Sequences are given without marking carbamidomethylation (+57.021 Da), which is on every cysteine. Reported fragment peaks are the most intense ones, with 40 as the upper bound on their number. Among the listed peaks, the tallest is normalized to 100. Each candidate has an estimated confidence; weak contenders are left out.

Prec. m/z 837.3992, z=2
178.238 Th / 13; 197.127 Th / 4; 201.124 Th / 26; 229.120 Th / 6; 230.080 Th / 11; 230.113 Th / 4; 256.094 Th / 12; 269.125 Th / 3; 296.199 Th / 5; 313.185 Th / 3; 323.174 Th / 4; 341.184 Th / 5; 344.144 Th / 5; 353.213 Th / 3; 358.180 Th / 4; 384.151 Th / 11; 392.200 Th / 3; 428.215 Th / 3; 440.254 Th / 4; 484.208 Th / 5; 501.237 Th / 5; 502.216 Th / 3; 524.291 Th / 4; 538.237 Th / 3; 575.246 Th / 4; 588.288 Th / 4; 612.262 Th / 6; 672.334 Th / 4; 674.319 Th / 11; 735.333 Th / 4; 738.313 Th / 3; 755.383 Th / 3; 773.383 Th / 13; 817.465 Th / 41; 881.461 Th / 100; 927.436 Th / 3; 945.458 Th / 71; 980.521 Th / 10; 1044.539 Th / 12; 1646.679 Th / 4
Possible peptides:
1. DIDGTQVPIM[+15.9949]M[+15.9949]FFK | 99%
Modified residues: oxidation on M10 and oxidation on M11
Calculated monoisotopic mass: 1672.7841 Da
Mass error: -0.1 ppm
Cleavages seen: 7 of 13
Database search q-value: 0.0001
Precursor neutral mass: 1672.784 Da
Fragment ions:
- 588.29: y4
- 735.33: y5
- 945.46: y7
- 1044.54: y8
- 229.12: b2
- 344.14: b3
- 502.22: b5
- 524.29: y4-CH4SO
- 881.46: y7-CH4SO
- 484.21: b5-H2O
- 612.26: b6-H2O
- 201.12: a2
- 358.18: int PIM[+15.9949]

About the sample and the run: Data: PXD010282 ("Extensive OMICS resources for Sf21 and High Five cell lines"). The study covers Spodoptera frugiperda and Trichoplusia ni. Sample conditions: strain: High Five; material: cells; extract: tryptic peptides, high pH reversed-phase prefractionated; method: MaxQuant Andromeda peak list, HCD FTMS. The protein sample was treated with trypsin for digestion. Fragment m/z values are singly charged equivalents where a charge could be assigned, and as recorded otherwise.